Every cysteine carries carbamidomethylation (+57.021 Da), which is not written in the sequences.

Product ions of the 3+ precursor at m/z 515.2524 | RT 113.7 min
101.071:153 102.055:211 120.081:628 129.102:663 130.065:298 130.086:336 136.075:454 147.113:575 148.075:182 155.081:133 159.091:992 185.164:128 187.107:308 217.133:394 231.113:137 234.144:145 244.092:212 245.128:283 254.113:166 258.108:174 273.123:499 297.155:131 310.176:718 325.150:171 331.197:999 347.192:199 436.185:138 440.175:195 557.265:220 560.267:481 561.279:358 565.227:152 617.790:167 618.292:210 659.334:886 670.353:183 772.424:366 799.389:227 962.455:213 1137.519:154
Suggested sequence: EAAADQWLVNDPSK, good, 90%
Modified residues: none; Share of listed intensity explained: 51%; Cleavages seen: 6 of 13; Protein: Mucin-2 (MUC2, Q02817); Protein positions: 4755-4768; Organism: Homo sapiens
Assignments: Q immonium (101.071), a1 (102.055), y1-H2O (129.102), y1-NH3 (130.086), y1 (147.113), W immonium (159.091), y2 (234.144), internal DQ (244.092), b3-H2O (254.113), internal AAD (258.108), b4-H2O (325.150), y3 (331.197), b5-H2O (440.175), y5 (560.267), y6 (659.334), y7 (772.424)

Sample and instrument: Organism(s): Homo sapiens. The sample: material: colorectal tissue, microdissected cells (FFPE); clinical group: normal mucosa. Dissociation method: HCD.